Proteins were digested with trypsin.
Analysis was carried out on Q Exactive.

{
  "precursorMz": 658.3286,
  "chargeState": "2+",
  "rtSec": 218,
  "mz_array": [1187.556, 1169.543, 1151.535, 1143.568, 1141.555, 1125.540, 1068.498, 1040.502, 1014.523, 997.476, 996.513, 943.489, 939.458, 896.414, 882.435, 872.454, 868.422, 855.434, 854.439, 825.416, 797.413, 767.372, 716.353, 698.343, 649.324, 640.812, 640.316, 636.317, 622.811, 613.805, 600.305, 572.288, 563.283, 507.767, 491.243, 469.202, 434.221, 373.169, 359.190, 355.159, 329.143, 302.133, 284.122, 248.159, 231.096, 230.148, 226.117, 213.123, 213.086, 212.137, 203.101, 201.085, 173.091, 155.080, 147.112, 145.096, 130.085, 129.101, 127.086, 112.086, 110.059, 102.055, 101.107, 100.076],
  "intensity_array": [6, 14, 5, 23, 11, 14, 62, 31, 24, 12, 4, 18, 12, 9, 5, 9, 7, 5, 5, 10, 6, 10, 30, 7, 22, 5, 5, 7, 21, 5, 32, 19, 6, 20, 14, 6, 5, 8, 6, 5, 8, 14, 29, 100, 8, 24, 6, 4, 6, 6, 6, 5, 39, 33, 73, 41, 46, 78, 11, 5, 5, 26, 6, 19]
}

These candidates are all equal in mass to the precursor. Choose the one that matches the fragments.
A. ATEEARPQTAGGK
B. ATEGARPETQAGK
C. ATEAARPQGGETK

Candidate C.

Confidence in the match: 0.99
What each peak is:
101.107  imm(K)
102.055  imm(E)
112.086  imm(R-NH3)
129.101  y1-H2O
130.085  y1-NH3
145.096  a2
147.112  y1
155.080  b2-H2O
173.091  b2
201.085  internal EA
203.101  internal TE-CO
213.086  internal TE-H2O
226.117  internal PQ
230.148  y2-H2O
231.096  internal TE
248.159  y2
284.122  b3-H2O
302.133  b3
355.159  b4-H2O
359.190  y3-H2O
373.169  b4
434.221  y4
469.202  internal PQGGE
491.243  y5
507.767  y10^2+
563.283  y11-H2O^2+
572.288  y11^2+
600.305  b6
613.805  y12-H2O^2+
622.811  y12^2+
649.324  p-H2O^2+
698.343  y7-H2O
716.353  y7
825.416  b8
854.439  y8-H2O
872.454  y8
882.435  b9
939.458  b10
943.489  y9
996.513  y10-H2O
1014.523  y10
1040.502  a11
1068.498  b11
1141.555  a12
1143.568  y11
1151.535  b12-H2O
1169.543  b12